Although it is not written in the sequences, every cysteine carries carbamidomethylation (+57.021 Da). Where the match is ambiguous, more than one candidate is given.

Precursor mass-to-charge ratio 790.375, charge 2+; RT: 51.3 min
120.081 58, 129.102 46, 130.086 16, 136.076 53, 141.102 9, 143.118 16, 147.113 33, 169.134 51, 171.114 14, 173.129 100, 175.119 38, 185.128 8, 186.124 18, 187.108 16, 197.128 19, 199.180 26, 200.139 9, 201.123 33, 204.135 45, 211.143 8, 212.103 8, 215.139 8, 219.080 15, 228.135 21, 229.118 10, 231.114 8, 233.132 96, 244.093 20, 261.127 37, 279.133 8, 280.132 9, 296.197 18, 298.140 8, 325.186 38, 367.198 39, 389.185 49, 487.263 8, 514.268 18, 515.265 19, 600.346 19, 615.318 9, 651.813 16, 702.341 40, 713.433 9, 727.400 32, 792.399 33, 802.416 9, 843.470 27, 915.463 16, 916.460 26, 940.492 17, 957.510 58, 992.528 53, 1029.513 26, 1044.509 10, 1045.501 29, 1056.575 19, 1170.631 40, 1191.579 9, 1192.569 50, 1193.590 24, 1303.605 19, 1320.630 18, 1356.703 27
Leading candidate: M[+15.9949]LQFENVSTFYGK [very high]
Mods: oxidation on M1; Calculated monoisotopic mass: 1578.7388 Da; Bond coverage: 10 of 12; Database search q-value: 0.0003; Stretches of unproven order: M1-L2, N6-V7
Marked peaks: F immonium at 120.081, y1-H2O at 129.102, y1-NH3 at 130.086, Y immonium at 136.076, y1 at 147.113, y2-H2O at 186.124, y2-NH3 at 187.108, b2-CH4SO at 197.128, y2 at 204.135, a2 at 233.132, b2 at 261.127, b3-CH4SO at 325.186, y3 at 367.198, b3 at 389.185, y4 at 514.268, y5 at 615.318, y11-NH3 2+ at 651.813, y6 at 702.341, y8 at 915.463, y9 at 1044.509, y10 at 1191.579

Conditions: Enzymatic digestion was performed using trypsin. Fragmentation was carried out by HCD, with Q Exactive Plus as the instrument.